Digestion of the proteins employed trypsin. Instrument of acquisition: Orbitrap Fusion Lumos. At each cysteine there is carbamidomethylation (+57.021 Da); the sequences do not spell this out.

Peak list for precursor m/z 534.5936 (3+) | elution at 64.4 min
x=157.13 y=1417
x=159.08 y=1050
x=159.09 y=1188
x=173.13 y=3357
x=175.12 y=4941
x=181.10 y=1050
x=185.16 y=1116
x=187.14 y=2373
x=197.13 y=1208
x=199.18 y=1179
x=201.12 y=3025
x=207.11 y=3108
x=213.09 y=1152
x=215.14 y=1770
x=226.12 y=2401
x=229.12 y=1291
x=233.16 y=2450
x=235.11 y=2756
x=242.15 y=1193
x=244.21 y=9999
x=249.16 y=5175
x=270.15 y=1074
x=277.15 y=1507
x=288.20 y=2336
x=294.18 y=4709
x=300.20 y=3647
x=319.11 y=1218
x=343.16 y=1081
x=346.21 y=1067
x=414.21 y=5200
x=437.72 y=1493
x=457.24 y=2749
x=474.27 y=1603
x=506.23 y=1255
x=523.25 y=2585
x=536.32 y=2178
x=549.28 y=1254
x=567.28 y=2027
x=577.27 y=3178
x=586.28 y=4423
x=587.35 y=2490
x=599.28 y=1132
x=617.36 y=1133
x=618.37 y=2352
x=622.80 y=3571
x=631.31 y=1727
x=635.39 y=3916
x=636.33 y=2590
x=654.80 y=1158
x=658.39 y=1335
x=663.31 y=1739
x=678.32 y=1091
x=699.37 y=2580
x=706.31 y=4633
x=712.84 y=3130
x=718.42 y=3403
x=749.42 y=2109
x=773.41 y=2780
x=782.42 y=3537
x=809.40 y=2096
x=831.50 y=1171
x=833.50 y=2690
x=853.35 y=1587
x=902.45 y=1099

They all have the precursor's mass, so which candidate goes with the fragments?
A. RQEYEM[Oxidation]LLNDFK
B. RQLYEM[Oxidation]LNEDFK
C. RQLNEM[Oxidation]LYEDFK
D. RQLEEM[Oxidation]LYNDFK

A.

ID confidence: 99%
Marked peaks: {"y2-NH3": 277.15, "y2": 294.18, "int LND": 343.16, "b3": 414.21, "y4-NH3": 506.23, "y4": 523.25, "a4": 549.28, "b4": 577.27, "y5": 636.33, "b10²⁺": 654.80, "a5": 678.32, "b5": 706.31, "y6": 749.42, "b6": 853.35}